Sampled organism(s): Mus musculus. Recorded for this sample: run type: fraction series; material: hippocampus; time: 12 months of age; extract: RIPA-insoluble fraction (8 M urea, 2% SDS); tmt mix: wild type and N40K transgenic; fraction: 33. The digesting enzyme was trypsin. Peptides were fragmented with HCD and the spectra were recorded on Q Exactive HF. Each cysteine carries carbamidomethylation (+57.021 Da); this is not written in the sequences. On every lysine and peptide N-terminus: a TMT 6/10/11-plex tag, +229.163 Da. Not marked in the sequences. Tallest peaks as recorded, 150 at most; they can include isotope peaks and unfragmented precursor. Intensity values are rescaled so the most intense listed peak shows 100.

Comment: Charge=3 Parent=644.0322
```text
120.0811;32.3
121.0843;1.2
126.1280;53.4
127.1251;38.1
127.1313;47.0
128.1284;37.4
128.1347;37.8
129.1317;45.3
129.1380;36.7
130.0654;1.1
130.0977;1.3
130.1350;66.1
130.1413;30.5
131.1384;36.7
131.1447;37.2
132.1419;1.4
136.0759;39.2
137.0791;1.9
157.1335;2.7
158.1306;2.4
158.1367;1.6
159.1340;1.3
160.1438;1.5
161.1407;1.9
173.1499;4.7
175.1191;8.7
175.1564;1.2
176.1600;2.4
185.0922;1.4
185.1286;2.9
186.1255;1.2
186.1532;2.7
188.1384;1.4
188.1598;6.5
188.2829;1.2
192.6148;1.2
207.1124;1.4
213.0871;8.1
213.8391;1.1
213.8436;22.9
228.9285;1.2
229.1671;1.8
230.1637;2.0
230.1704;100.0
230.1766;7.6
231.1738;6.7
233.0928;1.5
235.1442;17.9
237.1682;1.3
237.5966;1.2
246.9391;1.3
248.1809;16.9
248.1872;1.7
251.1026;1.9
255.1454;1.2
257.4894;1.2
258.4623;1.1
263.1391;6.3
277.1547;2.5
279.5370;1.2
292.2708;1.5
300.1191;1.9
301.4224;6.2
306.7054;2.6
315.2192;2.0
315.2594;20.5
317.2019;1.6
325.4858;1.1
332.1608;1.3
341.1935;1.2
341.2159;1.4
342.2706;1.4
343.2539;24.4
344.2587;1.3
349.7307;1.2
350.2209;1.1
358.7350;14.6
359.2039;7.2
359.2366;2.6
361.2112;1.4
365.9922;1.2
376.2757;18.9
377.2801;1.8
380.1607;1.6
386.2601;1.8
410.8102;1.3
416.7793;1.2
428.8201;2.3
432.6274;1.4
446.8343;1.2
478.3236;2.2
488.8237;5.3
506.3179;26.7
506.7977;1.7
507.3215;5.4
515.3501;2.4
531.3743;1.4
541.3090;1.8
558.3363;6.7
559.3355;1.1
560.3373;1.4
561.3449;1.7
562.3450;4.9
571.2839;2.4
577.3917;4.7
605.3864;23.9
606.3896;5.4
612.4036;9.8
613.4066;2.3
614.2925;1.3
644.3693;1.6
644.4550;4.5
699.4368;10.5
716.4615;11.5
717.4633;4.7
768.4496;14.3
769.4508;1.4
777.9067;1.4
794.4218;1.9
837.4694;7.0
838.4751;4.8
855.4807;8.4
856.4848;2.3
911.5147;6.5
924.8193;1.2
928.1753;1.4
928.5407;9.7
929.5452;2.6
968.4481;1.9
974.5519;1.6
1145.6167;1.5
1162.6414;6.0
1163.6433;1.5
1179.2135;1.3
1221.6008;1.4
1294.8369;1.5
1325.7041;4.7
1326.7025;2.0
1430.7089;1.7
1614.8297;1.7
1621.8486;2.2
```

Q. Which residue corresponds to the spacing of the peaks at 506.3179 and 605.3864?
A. The peaks are 99.0685 apart, matching valine (V) with residue mass 99.0684.

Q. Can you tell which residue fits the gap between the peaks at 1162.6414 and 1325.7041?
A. The gap is 163.0627, which matches tyrosine (Y), residue mass 163.0633.

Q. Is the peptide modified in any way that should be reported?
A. No reportable modification.

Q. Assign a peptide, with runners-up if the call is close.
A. IYVYSFPDSPRK [99%]

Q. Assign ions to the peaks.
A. 376.2757 y1, 315.2192 y3^2+, 716.4615 y4, 358.7350 y4^2+, 928.5407 y6, 1162.6414 y8, 1325.7041 y9, 794.4218 y11^2+, 343.2539 b1, 506.3179 b2, 605.3864 b3, 768.4496 b4, 855.4807 b5, 777.9067 b11^2+, 515.3501 y2-NH3, 612.4036 y3-NH3, 306.7054 y3-NH3^2+, 699.4368 y4-NH3, 349.7307 y4-H2O^2+, 350.2209 y4-NH3^2+, 911.5147 y6-NH3, 1145.6167 y8-NH3, 837.4694 b5-H2O, 315.2594 a1, 478.3236 a2, 577.3917 a3, 185.0922 int. SP, 213.0871 int. PD, 233.0928 int. YS-H2O, 235.1442 int. YV-CO, 251.1026 int. YS, 263.1391 int. YV, 300.1191 int. PDS, 332.1608 int. SFP, 341.1935 int. SPR, 120.0811 imm. F, 136.0759 imm. Y, 230.1704 whole tag, 126.1280 reporter ion, 127.1251 reporter ion, 127.1313 reporter ion, 128.1284 reporter ion, 128.1347 reporter ion, 129.1317 reporter ion, 129.1380 reporter ion, 130.1350 reporter ion, 130.1413 reporter ion, 131.1384 reporter ion, 131.1447 reporter ion, 121.0843 imm. F iso1, 132.1419 reporter ion iso1, 137.0791 imm. Y iso1, 231.1738 whole tag iso1, 344.2587 b1 iso1, 359.2366 y4^2+ iso1, 377.2801 y1 iso1, 507.3215 b2 iso1, 606.3896 b3 iso1, 613.4066 y3-NH3 iso1, 717.4633 y4 iso1, 769.4508 b4 iso1, 838.4751 b5-H2O iso1, 856.4848 b5 iso1, 929.5452 y6 iso1, 1163.6433 y8 iso1, 1326.7025 y9 iso1

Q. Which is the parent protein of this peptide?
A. WD repeat domain phosphoinositide-interacting protein 4 (Wdr45, Q91VM3), residues 123 to 134.

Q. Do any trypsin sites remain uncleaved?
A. The number of missed sites is 1: after R11.

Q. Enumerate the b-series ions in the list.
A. b1, b2, b3, b4, b5 and b11.